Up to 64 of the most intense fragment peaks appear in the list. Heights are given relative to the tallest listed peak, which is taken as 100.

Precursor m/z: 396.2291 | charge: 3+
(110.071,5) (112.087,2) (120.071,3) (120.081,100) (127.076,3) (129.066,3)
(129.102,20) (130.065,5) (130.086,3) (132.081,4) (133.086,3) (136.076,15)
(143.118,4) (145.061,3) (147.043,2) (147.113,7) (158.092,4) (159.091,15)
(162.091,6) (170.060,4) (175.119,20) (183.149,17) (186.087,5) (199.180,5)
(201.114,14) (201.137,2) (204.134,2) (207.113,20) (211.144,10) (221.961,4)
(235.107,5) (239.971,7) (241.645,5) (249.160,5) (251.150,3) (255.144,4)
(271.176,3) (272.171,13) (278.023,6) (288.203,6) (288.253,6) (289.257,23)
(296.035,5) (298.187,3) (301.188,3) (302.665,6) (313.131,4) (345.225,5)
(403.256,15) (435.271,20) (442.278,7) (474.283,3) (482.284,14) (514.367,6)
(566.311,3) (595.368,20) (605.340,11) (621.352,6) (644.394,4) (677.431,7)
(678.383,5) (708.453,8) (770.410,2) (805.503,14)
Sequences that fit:
1. FSFPIIHAVR - very high
Modified residues: none
Molecular formula: C58H87N15O12
Precursor error: -0.3 ppm
Matched intensity: 51%
Cleavages seen: 7 of 9
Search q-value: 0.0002
Species: Tenebrio molitor
Measured neutral mass: 1185.665 Da
Fragment matches:
m/z 110.07: immonium H
m/z 112.09: immonium R-NH3
m/z 120.08: immonium F
m/z 158.09: y1-NH3+
m/z 175.12: y1+
m/z 183.15: int. PI-CO
m/z 207.11: a2+
m/z 211.14: int. PI
m/z 235.11: b2+
m/z 241.65: y4++
m/z 251.15: int. IH
m/z 298.19: y5++
m/z 345.23: y3+
m/z 403.26: y7++
m/z 435.27: int. IIHA
m/z 482.28: y4+
m/z 595.37: y5+
m/z 708.45: y6+
m/z 805.50: y7+

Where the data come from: Sample species: Tenebrio molitor. The sample: material: ovary; time: 1 days post-eclosion. The peptides result from digestion with trypsin. Fragmentation by HCD; spectra measured on Q Exactive HF.